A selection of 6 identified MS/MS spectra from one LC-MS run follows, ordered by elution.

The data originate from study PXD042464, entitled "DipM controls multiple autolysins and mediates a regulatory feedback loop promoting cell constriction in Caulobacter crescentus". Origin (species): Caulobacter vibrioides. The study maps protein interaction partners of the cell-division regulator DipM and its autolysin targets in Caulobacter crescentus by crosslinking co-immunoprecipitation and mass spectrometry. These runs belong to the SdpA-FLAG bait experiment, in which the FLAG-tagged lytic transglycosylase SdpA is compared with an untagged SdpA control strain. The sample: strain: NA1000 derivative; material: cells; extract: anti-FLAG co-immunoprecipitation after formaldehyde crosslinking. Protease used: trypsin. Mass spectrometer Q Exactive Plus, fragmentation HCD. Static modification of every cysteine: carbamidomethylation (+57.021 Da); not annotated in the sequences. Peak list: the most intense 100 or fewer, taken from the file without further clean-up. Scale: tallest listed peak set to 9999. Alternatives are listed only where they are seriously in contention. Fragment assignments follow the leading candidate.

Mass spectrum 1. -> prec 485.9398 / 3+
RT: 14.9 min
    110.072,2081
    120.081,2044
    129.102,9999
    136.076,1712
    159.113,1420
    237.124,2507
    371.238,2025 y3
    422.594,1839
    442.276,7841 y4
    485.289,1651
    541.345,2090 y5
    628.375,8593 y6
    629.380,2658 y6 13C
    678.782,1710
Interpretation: INRGGQTTSVAVRP [very likely]
Share of listed intensity explained: 48%

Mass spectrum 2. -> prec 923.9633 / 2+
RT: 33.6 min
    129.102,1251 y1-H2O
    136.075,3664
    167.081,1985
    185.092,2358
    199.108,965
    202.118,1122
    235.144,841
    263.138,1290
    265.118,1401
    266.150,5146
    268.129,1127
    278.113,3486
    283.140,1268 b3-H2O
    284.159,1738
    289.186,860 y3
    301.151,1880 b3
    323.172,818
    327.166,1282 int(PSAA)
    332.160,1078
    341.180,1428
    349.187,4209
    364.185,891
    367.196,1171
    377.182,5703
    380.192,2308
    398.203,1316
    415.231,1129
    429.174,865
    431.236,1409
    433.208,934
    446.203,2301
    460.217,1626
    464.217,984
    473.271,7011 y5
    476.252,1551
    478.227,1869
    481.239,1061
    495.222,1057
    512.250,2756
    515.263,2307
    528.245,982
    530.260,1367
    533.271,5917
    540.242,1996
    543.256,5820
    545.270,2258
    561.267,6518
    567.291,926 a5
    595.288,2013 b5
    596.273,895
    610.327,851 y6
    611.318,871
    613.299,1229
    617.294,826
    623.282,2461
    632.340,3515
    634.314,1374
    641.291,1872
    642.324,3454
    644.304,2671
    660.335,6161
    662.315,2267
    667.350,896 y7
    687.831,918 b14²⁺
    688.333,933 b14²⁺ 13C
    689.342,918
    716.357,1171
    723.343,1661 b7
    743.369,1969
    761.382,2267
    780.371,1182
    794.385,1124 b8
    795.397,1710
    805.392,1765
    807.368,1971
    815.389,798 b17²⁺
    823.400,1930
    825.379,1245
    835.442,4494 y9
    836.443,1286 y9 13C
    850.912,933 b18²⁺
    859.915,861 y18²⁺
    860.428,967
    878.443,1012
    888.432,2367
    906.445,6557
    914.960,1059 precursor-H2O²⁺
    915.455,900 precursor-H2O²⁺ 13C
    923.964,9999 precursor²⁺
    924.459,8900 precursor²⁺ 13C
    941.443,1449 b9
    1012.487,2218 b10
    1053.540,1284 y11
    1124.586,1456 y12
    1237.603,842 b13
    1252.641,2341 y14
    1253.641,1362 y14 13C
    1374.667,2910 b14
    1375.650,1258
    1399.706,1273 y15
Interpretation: KGDFFGAAFAPAGHPSAAK [near certain]
Share of listed intensity explained: 32%

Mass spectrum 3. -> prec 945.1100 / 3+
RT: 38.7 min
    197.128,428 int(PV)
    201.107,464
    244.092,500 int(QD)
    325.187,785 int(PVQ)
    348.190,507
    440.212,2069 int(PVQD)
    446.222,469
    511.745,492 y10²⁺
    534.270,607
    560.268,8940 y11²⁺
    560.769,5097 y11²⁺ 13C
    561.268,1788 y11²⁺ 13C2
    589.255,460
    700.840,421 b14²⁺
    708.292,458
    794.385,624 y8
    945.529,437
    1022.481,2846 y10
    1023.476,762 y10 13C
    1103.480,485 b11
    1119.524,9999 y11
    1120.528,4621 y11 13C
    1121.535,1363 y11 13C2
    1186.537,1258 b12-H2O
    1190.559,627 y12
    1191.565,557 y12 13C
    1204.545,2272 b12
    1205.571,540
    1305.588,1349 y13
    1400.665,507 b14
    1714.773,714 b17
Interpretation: AMTAAGLKDDETPVQDAPPMTMATGASR [very likely]
Share of listed intensity explained: 92%

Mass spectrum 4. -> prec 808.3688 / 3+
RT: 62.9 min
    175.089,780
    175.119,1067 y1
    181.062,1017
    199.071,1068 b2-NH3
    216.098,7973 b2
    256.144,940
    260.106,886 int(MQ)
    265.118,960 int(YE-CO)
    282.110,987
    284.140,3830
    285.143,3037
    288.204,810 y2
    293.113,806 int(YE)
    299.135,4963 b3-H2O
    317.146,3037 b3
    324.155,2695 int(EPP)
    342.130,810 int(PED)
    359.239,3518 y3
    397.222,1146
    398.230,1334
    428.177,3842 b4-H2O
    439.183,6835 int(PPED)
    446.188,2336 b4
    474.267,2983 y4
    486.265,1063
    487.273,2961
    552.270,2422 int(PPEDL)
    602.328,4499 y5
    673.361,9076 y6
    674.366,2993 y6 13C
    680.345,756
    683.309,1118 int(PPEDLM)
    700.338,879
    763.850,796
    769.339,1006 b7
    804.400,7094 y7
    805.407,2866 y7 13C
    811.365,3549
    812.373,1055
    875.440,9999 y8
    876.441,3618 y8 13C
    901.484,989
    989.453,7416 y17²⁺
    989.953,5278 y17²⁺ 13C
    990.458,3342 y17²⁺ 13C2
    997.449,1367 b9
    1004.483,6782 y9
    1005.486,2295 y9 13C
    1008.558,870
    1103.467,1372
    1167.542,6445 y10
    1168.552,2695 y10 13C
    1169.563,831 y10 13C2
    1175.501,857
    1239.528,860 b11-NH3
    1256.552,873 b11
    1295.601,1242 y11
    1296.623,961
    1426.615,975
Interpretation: SQTEPPEDLMQYEAMAQDALR [near certain]
Share of listed intensity explained: 81%

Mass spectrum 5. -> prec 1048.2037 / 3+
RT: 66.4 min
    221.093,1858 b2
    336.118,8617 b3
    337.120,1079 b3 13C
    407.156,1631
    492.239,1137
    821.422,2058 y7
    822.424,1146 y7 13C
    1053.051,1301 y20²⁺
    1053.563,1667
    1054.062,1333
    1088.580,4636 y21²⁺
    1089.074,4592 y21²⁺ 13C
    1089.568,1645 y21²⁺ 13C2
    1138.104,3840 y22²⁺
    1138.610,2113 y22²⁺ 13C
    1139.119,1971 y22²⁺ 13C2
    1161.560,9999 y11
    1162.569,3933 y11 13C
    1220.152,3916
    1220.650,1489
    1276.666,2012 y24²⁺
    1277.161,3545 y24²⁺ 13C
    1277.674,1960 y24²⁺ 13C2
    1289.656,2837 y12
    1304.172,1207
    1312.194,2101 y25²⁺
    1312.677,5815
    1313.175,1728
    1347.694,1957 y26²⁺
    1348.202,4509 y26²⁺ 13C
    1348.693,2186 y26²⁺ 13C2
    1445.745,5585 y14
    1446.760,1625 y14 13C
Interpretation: GYDIAANYVAAQYALLGVKPAGDNGSFLQR [very likely]
Share of listed intensity explained: 79%

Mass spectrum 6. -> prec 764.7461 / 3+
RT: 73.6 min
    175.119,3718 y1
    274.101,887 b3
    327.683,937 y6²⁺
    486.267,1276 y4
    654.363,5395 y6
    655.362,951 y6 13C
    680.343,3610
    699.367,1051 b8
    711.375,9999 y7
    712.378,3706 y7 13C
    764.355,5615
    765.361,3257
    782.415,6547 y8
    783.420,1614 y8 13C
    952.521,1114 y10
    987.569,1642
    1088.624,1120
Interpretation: SGEAGLLALSIAADAGLAGPAPVDR [very likely]
Share of listed intensity explained: 71%